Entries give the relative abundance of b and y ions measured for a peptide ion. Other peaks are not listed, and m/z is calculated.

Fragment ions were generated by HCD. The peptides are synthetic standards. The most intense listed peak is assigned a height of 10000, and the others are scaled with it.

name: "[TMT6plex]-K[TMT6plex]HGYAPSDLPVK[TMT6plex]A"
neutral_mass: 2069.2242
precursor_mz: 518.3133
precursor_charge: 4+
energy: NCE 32
mz: [322.221,339.208,362.747,391.258,438.912,447.313,472.790,508.308,546.381,556.834,587.428,600.351,643.434,657.864,714.406]
intensity: [1801,200,100,200,500,2800,800,2700,1300,100,100,200,2900,10000,1500]
ann: ["y4(2+)","b5(3+)","b2(2+)","b3(2+)","b8(3+)","y2","b4(2+)","b5(2+)","y3","b6(2+)","b1","b7(2+)","y4","b8(2+)","b9(2+)"]

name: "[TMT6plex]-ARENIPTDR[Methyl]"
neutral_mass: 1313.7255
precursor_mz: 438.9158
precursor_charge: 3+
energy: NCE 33
mz: [189.135,229.158,251.635,293.679,304.162,350.701,405.209,407.243,455.769,502.262,506.293,563.806,615.346,700.394,729.389,813.478,858.432]
intensity: [7998,900,2100,900,300,2500,1500,1400,600,10000,700,8999,900,300,600,200,300]
ann: ["y1","b2(2+)","y4(2+)","b3(2+)","y2","b4(2+)","y3","b5(2+)","b6(2+)","y4","b7(2+)","b8(2+)","y5","b4","y6","b5","y7"]

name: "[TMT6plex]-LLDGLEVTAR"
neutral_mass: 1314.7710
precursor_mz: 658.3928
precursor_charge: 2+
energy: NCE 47
mz: [175.119,246.156,343.254,347.204,446.272,456.338,571.365,575.315,628.387,688.399,741.471,745.420,860.447,870.513,969.582,973.531]
intensity: [10000,2100,6201,1300,3799,2400,6699,500,9102,300,5098,8599,800,4600,300,900]
ann: ["y1","y2","b1","y3","y4","b2","b3","y5","b4","y6","b5","y7","y8","b6","b7","y9"]

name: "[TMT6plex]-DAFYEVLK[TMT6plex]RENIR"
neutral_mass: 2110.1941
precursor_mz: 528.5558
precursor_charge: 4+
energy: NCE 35
mz: [175.119,288.203,344.198,345.197,348.887,386.582,402.246,416.234,419.605,462.619,516.974,522.827,527.645,531.289,563.303,565.996,570.659,579.369,589.675,608.673,628.904,646.368,693.425,712.913,726.366,774.957,848.491,855.409,884.009,954.477]
intensity: [2400,200,200,1000,100,200,400,2100,10000,200,400,100,400,400,3501,400,400,300,2100,1300,300,1100,300,100,900,300,100,1400,100,100]
ann: ["y1","y2","y5(2+)","b1","y6(3+)","y7(3+)","y3","b2","y8(3+)","y9(3+)","y10(3+)","y6(2+)","b9(3+)","y4","b3","y11(3+)","b10(3+)","y7(2+)","y12(3+)","b11(3+)","y8(2+)","b12(3+)","y9(2+)","b8(2+)","b4","y10(2+)","y11(2+)","b5","y12(2+)","b6"]

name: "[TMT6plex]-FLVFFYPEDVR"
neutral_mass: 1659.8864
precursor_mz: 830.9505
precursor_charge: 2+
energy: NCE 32
mz: [175.119,274.187,377.239,389.214,490.323,589.391,615.310,736.460,778.373,883.528,925.441,1046.591,1072.510,1171.578,1272.687,1284.662,1387.714,1486.782]
intensity: [1000,10000,1801,500,2100,2500,700,1801,500,2200,700,2100,1600,1100,200,1000,2400,200]
ann: ["y1","y2","b1","y3","b2","b3","y5","b4","y6","b5","y7","b6","y8","y9","b8","y10","b9","b10"]

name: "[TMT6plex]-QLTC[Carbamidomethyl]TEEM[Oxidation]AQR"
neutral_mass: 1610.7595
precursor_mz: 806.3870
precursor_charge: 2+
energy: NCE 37
mz: [175.119,303.178,358.229,374.215,471.313,521.250,572.361,650.293,732.391,833.439,880.383,962.481,1040.414,1091.524,1141.461,1238.559,1254.545,1309.597,1437.655]
intensity: [5298,1000,10000,2000,4900,600,3301,400,3601,2300,300,4399,300,5098,700,300,600,300,300]
ann: ["y1","y2","b1","y3","b2","y4","b3","y5","b4","b5","y7","b6","y8","b7","y9","b8","y10","b9","b10"]

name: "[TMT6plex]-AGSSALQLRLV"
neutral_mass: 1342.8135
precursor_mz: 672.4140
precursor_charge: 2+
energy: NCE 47
mz: [231.170,301.207,358.229,371.253,387.271,445.261,500.355,532.293,557.333,603.330,628.414,716.414,741.498,812.535,844.473,899.567,957.557,986.599,1043.621]
intensity: [1500,2200,1200,200,1000,1600,700,4600,700,10000,300,3701,400,300,1899,300,400,200,700]
ann: ["y2","b1","b2","y6(2+)","y3","b3","y4","b4","b9(2+)","b5","y5","b6","y6","y7","b7","y8","b8","y9","y10"]